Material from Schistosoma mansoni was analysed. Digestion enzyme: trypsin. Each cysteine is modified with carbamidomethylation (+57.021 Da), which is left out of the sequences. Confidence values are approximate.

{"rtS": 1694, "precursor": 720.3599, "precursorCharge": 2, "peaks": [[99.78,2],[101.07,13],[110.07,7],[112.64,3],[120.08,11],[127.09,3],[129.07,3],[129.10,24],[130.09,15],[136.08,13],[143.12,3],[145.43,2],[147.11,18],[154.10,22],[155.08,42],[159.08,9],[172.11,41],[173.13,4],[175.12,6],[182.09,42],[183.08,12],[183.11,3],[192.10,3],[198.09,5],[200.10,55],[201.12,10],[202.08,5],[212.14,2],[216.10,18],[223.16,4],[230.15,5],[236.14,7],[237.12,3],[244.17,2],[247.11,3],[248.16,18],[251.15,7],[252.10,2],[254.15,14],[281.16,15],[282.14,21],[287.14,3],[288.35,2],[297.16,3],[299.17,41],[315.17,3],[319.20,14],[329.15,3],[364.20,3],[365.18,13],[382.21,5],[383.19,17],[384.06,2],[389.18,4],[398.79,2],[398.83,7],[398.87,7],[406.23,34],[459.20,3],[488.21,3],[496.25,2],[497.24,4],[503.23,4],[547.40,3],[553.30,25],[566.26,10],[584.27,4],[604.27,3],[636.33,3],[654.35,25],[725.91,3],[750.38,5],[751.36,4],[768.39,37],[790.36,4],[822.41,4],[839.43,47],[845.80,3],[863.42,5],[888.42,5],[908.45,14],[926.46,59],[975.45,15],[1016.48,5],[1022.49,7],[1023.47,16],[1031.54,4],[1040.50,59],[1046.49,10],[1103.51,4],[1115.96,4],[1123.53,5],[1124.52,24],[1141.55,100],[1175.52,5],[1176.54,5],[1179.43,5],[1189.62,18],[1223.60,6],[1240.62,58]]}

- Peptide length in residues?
  A total of 14 residues.

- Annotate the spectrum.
  y1 +K = 147.11 | y2 +T = 248.16 | y3 +A = 319.20 | y4 +S = 406.23 | y5 +F = 553.30 | y6 +T = 654.35 | y7 +N = 768.39 | y8 +A = 839.43 | y9 +S = 926.46 | y10 +N = 1040.50 | y11 +T = 1141.55 | y12 +V = 1240.62 | b2 +QA = 200.10 | b3 +V = 299.17 | y1-H2O = 129.10 | y1-NH3 = 130.09 | y2-H2O = 230.15 | y7-H2O = 750.38 | y7-NH3 = 751.36 | y9-H2O = 908.45 | y10-H2O = 1022.49 | y10-NH3 = 1023.47 | y11-H2O = 1123.53 | y11-NH3 = 1124.52 | y12-NH3 = 1223.60 | b2-H2O = 182.09 | b2-NH3 = 183.08 | b3-H2O = 281.16 | b3-NH3 = 282.14 | b4-H2O = 382.21 | b4-NH3 = 383.19 | b5-H2O = 496.25 | b5-NH3 = 497.24 | b6-NH3 = 584.27 | b10-H2O = 1016.48 | b11-H2O = 1103.51 | b12-NH3 = 1175.52 | a1 = 101.07 | a2 = 172.11 | int SA = 159.08 | int VT-CO = 173.13 | int VT-H2O = 183.11 | int TN-H2O = 198.09 | int VT = 201.12 | int NS = 202.08 | int TN = 216.10 | int ANT = 287.14 | int VTN-H2O = 297.16 | int VTN = 315.17 | immonium F = 120.08

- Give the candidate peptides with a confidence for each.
  * QAVTNSANTFSATK [99%]

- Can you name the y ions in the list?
  y1, y2, y3, y4, y5, y6, y7, y8, y9, y10, y11 and y12.